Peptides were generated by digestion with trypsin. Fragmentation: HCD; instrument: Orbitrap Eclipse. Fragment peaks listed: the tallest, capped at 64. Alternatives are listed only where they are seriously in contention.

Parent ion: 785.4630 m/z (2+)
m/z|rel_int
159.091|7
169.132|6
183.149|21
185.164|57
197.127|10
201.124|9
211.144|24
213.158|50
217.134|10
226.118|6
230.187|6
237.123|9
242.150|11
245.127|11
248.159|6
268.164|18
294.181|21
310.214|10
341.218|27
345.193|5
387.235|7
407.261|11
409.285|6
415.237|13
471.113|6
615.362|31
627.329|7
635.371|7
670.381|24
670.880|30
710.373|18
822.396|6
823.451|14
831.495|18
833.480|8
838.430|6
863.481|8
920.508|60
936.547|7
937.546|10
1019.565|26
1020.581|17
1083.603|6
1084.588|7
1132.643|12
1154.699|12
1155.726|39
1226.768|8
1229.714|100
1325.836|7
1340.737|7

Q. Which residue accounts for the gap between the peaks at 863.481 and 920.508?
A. A difference of 57.027 is observed; it matches glycine (G), residue mass 57.021.

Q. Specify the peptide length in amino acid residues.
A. The peptide is 14 residues long.

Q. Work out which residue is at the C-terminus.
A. Lysine, i.e. K.

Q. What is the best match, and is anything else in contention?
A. VLQPLVGEVDILFK
Assignment confidence: confident
Other possibilities: none close

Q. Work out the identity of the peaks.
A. 294.181 -> y2; 407.261 -> y3; 635.371 -> y5; 863.481 -> y7; 920.508 -> y8; 1019.565 -> y9; 1132.643 -> y10; 1229.714 -> y11; 615.362 -> y11^2; 213.158 -> b2; 341.218 -> b3; 1340.737 -> y12-NH3; 670.381 -> y12-H2O^2; 670.880 -> y12-NH3^2; 185.164 -> a2; 183.149 -> int. PL-CO; 211.144 -> int. PL; 226.118 -> int. QP; 242.150 -> int. LQ

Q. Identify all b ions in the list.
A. b2 and b3.